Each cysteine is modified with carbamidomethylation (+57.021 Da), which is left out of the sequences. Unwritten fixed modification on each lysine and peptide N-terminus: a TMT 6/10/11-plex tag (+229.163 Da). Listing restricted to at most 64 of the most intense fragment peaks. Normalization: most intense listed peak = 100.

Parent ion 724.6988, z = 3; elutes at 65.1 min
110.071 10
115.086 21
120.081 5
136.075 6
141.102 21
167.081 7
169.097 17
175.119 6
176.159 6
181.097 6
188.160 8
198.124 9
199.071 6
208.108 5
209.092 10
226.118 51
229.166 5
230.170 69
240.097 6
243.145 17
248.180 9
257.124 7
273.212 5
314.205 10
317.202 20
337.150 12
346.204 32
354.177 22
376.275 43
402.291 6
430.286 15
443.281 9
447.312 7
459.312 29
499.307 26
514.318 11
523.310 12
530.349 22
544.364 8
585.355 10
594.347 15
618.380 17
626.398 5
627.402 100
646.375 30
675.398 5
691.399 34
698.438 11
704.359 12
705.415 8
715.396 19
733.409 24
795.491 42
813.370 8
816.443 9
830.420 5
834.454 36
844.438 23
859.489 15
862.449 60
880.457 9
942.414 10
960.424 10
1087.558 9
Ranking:
#1 SLS[Phospho]FSEPQQPAPAM[Oxidation]K (95%)
PTMs: phosphorylation on S3 and oxidation on M14
Formula: C87[13C]8H153N20[15N]2O31PS
Mass error: +0.3 ppm
Matched intensity: 60%
Protein match: Zinc finger protein 395 (ZNF395, Q9H8N7)
Protein positions: 447-461
Protein's organism: Homo sapiens
Measured neutral mass: 2171.075 Da
Order taken from the database: S3-E6, P7-Q9, P10-A11
Annotated peaks: 627.402 [y4-CH4SO] | 230.170 [tag ion] | 862.449 [b6-H3PO4] | 376.275 [y1] | 795.491 [y6-CH4SO] | 691.399 [y4] | 346.204 [y4++] | 646.375 [b4-H3PO4] | 459.312 [y2-CH4SO] | 499.307 [b3-H3PO4] | 733.409 [b5-H3PO4] | 530.349 [y3-CH4SO] | 354.177 [internal PQQ] | 317.202 [b1] | 594.347 [y3] | 859.489 [y6] | 430.286 [b2] | 523.310 [y2] | 698.438 [y5-CH4SO] | 942.414 [b6-H2O] | 960.424 [b6] | 314.205 [y4-CH4SO++] | 1087.558 [b8-H3PO4] | 813.370 [b5-H2O] | 402.291 [a2] | 120.081 [Imm-F]

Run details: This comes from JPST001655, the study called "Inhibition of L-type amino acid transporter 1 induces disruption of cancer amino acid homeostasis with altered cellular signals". In terms of species, the sample is from Homo sapiens. Protease used: trypsin. The mass spectrometer was Q Exactive.